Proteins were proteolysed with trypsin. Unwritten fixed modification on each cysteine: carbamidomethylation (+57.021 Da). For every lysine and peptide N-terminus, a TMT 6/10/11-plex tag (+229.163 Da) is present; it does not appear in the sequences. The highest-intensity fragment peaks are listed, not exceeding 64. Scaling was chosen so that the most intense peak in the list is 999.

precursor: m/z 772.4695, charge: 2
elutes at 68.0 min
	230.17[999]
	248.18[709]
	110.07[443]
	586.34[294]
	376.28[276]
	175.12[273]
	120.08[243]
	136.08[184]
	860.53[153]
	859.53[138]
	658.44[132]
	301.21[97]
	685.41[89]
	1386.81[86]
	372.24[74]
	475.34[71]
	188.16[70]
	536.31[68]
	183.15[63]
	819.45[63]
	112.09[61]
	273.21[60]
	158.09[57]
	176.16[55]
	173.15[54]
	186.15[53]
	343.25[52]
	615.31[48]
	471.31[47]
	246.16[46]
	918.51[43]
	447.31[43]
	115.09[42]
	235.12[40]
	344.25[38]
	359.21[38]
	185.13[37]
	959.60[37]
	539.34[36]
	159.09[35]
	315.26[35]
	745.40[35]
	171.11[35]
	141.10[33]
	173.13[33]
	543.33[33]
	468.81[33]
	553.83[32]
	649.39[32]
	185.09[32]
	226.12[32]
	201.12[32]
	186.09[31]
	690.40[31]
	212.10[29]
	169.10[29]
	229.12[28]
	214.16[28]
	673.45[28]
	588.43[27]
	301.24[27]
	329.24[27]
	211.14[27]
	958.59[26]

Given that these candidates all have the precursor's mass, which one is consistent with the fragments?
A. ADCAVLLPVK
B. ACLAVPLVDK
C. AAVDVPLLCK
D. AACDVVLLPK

Candidate C, AAVDVPLLCK.

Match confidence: 0.99
Ions assigned:
tag ion	230.17
a1	273.21
b1	301.21
a2	344.25
b2	372.24
y1	376.28
b3	471.31
y2	536.31
b4	586.34
y3	649.39
b5	685.41
y5	859.53
y6	958.59